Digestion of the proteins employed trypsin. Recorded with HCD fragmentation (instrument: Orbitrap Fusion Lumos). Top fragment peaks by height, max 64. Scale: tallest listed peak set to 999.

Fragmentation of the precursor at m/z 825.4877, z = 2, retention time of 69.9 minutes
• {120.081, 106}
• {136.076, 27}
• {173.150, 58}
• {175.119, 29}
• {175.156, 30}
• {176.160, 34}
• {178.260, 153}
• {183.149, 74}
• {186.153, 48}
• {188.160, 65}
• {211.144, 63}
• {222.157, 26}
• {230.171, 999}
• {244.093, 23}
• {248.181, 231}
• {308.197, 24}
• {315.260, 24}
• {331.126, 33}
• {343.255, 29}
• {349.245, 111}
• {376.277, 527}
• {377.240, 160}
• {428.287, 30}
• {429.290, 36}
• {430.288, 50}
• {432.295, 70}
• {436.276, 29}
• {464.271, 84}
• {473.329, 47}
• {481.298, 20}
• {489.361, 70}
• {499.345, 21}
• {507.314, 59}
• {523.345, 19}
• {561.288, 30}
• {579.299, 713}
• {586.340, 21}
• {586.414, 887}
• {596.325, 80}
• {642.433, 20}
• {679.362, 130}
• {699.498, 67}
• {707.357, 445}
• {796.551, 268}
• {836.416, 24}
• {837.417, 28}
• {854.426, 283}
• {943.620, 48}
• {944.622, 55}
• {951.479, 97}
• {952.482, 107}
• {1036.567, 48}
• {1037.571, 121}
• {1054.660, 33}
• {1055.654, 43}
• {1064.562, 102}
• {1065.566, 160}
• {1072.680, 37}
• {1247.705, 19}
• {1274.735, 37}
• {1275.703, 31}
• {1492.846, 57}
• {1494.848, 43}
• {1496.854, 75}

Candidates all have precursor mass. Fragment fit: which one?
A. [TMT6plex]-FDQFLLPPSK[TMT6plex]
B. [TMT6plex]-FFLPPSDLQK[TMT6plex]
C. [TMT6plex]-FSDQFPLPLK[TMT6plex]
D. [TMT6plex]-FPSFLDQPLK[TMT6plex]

[TMT6plex]-FSDQFPLPLK[TMT6plex], candidate C. Matched b and y fragment ions: 2 for A, 2 for B, 13 for C and 5 for D.

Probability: 0.99
Ion assignments:
120.081 → imm. F
183.149 → int PL-28
211.144 → int PL
230.171 → cleaved tag
244.093 → int DQ
308.197 → int PLP
331.126 → int SDQ
349.245 → a1
376.277 → y1
377.240 → b1
436.276 → a2
464.271 → b2
489.361 → y2
561.288 → b3-18
579.299 → b3
586.414 → y3
679.362 → a4
699.498 → y4
707.357 → b4
796.551 → y5
836.416 → b5-18
854.426 → b5
943.620 → y6
944.622 → y6+i
951.479 → b6
952.482 → b6+i
1036.567 → a7
1054.660 → y7-17
1055.654 → y7-17+i
1064.562 → b7